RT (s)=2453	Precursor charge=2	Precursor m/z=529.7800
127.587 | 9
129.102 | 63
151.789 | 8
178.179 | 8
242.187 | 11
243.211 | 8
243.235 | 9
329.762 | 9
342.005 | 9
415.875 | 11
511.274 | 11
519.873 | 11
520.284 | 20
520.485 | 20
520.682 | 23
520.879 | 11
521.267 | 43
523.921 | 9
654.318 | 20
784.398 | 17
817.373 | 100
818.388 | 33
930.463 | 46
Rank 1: KLYSEYQK
How sure: 0.99
Mods: none
Theoretical neutral mass: 1057.5444 Da
Precursor error: +1.0 ppm
Intensity explained: 59%
Bonds covered: 4 of 7
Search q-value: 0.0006
Protein match: ARS-binding factor 2, mitochondrial (ABF2, Q02486)
Measured neutral mass: 1057.545 Da
Matched peaks: 817.373 [y6] | 129.102 [y1-H2O] | 930.463 [y7] | 521.267 [precursor-NH3 2+] | 654.318 [y5] | 784.398 [b6] | 242.187 [b2]

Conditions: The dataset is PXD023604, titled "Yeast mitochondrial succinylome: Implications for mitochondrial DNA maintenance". Organism: Saccharomyces cerevisiae. Proteins were cut into peptides with trypsin. Spectra from LTQ Orbitrap Elite, fragmentation method HCD.